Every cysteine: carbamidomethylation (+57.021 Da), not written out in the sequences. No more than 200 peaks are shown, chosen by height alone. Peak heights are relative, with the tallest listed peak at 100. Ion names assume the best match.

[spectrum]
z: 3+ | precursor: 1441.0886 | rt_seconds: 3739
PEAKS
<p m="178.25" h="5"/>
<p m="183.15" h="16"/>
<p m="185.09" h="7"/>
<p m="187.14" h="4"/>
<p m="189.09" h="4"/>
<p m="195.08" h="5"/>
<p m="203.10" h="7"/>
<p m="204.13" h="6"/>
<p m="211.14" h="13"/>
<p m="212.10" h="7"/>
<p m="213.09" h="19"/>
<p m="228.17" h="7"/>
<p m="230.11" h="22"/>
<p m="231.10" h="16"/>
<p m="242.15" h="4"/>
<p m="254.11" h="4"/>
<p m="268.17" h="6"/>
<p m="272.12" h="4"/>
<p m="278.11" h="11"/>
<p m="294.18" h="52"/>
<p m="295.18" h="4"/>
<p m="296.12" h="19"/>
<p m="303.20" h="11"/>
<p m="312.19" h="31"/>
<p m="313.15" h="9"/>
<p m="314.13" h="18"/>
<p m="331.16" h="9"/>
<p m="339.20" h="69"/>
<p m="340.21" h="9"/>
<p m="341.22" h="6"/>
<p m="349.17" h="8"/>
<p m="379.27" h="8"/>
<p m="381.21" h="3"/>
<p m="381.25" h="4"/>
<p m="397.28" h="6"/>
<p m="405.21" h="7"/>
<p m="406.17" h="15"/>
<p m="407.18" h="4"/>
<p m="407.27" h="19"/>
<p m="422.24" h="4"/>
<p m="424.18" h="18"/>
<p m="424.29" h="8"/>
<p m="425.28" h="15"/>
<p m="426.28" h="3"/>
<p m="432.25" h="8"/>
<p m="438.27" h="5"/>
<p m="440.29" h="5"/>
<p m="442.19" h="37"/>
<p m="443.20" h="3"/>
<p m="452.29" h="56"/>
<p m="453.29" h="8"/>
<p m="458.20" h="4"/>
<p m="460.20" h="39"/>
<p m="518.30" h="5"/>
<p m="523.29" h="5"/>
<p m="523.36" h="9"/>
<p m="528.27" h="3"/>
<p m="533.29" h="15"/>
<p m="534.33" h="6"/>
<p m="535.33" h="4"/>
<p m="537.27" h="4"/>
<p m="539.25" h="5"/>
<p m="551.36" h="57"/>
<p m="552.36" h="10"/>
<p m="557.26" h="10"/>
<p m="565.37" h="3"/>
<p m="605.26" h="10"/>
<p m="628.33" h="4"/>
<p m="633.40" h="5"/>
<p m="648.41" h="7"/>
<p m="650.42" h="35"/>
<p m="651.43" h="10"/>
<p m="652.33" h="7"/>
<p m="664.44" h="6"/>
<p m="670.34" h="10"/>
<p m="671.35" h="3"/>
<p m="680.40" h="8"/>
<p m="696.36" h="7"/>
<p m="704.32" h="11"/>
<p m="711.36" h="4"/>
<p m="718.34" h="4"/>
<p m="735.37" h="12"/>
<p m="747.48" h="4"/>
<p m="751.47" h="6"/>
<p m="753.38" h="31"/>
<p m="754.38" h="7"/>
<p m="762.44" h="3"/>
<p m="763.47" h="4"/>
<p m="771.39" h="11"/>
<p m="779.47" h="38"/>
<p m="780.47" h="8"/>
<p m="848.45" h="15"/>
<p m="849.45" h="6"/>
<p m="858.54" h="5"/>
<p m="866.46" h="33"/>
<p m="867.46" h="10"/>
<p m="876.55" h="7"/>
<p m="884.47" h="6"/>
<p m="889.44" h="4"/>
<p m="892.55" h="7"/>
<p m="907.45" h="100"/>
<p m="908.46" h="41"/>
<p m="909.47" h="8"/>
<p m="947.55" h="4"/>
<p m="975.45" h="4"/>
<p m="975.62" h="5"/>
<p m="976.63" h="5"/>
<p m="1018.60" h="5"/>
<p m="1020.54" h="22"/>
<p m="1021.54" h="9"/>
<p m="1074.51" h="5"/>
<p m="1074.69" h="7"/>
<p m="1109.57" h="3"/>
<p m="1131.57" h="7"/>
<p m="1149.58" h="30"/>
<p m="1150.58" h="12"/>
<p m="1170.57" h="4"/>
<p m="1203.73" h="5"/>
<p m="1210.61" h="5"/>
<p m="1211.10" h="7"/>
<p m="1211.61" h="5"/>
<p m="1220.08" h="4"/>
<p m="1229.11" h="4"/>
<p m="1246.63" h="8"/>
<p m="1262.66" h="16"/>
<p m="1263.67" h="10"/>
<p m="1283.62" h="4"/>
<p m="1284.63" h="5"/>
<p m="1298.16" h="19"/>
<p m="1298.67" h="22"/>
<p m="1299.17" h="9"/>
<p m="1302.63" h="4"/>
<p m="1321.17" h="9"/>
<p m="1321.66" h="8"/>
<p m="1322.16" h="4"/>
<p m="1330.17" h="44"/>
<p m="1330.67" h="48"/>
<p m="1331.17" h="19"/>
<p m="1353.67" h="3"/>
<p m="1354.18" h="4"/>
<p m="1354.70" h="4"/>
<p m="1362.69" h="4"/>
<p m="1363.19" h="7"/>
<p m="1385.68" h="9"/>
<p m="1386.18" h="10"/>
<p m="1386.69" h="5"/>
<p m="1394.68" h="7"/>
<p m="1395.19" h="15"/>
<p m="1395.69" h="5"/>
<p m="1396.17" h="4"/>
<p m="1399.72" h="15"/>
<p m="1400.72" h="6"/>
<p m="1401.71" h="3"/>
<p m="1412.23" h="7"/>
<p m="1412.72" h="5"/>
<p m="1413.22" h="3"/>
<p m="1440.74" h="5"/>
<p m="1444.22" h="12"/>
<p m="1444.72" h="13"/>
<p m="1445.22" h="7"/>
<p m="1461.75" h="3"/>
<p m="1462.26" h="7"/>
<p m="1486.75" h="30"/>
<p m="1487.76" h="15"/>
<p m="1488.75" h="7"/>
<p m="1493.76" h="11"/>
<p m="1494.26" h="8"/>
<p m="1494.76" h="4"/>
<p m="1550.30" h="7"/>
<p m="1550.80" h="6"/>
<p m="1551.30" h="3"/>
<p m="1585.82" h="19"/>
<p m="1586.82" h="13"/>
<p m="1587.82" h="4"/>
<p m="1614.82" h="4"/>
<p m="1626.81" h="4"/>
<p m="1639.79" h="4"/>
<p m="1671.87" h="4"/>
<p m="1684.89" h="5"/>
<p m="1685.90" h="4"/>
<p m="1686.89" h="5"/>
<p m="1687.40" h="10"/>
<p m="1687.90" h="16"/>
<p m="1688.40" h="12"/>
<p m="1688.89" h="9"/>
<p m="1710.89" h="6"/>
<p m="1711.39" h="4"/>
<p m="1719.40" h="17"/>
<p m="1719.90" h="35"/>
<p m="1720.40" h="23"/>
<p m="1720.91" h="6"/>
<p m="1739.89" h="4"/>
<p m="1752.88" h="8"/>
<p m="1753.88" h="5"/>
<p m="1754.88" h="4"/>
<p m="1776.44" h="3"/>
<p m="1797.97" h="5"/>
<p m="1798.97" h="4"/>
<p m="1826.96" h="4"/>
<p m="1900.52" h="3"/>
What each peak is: 183.15: PL-CO internal, 203.10: a2, 204.13: y2, 211.14: PL internal, 212.10: PN internal, 213.09: b2-H2O, 230.11: TQ internal, 231.10: b2, 242.15: LQ internal, 278.11: NY internal, 294.18: PLT-H2O internal, 295.18: PLT-H2O internal M+1, 303.20: y3, 312.19: PLT internal, 313.15: TTQ-H2O internal, 314.13: b3-H2O, 331.16: TTQ internal, 339.20: QPL internal, 340.21: QPL internal M+1, 341.22: QLV internal, 425.28: PLTL internal, 426.28: PLTL internal M+1, 432.25: y4, 440.29: QLVV internal, 442.19: b4-H2O, 443.20: b4-H2O M+1, 452.29: LPLQ internal, 453.29: LPLQ internal M+1, 460.20: b4, 533.29: y5, 539.25: b5-H2O, 551.36: PLQLV internal, 552.36: PLQLV internal M+1, 557.26: b5, 605.26: PNYTE internal, 650.42: PLQLVV internal, 651.43: PLQLVV internal M+1, 652.33: b6-H2O, 670.34: b6, 671.35: b6 M+1, 696.36: y6, 704.32: PNYTEV internal, 735.37: y13-NH3++, 753.38: b7-H2O, 754.38: b7-H2O M+1, 771.39: b7, 866.46: b8-H2O, 867.46: b8-H2O M+1, 884.47: b8, 889.44: y8-H2O, 907.45: y8, 908.46: y8 M+1, 909.47: y8 M+2, 1020.54: y9, 1021.54: y9 M+1, 1131.57: y20++, 1149.58: y10, 1150.58: y10 M+1, 1210.61: y22++, 1211.10: y22++ M+1, 1211.61: y22++ M+2, 1262.66: y11, 1263.67: y11 M+1, 1298.16: y25-CH4SO++, 1298.67: y25-CH4SO++ M+1, 1299.17: y25-CH4SO++ M+2, 1321.17: y25-H2O++, 1321.66: y25-H2O++ M+1, 1322.16: y25-H2O++ M+2, 1330.17: y25++, 1330.67: y25++ M+1, 1331.17: y25++ M+2, 1362.69: y26-CH4SO++, 1363.19: y26-CH4SO++ M+1, 1385.68: y26-H2O++, 1386.18: y26-H2O++ M+1, 1386.69: y26-H2O++ M+2, 1394.68: y26++, 1395.19: y26++ M+1, 1395.69: y26++ M+2, 1399.72: y12, 1400.72: y12 M+1, 1401.71: y12 M+2, 1412.23: y27-CH4SO++, 1444.22: y27++, 1444.72: y27++ M+1, 1445.22: y27++ M+2, 1486.75: y13, 1487.76: y13 M+1, 1488.75: y13 M+2, 1493.76: y28++, 1494.26: y28++ M+1, 1494.76: y28++ M+2, 1550.30: y29++, 1550.80: y29++ M+1, 1551.30: y29++ M+2, 1585.82: y14, 1586.82: y14 M+1, 1587.82: y14 M+2, 1684.89: y15, 1685.90: y15 M+1, 1686.89: y15 M+2, 1687.40: y32-CH4SO++, 1687.90: y32-CH4SO++ M+1, 1688.40: y32-CH4SO++ M+2, 1688.89: y32-CH4SO++ M+3, 1710.89: y32-NH3++, 1711.39: y32-NH3++ M+1, 1719.40: y32++, 1719.90: y32++ M+1, 1720.40: y32++ M+2, 1720.91: y32++ M+3, 1797.97: y16, 1798.97: y16 M+1
Peptide call: (ac)-STTQPLTLPLQLVVEPAAGTTM(ox)SELVVSHIELPNYTEVGK
Certainty: high, 90%
Mass error: -0.3 ppm | Matched intensity: 77% | Residues whose order the peaks leave open: S1-T2, T3-Q4, P9-Q11, P16-A18, G19-T20, T21-E24, P33-N34, G39-K40

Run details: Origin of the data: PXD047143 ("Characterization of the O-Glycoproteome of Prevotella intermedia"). The sample originates from Prevotella intermedia ATCC 25611 = DSM 20706. Conditions of this sample: strain: ATCC 25611. Protein digestion was performed with trypsin. Mass spectrometer used: Orbitrap Fusion Lumos.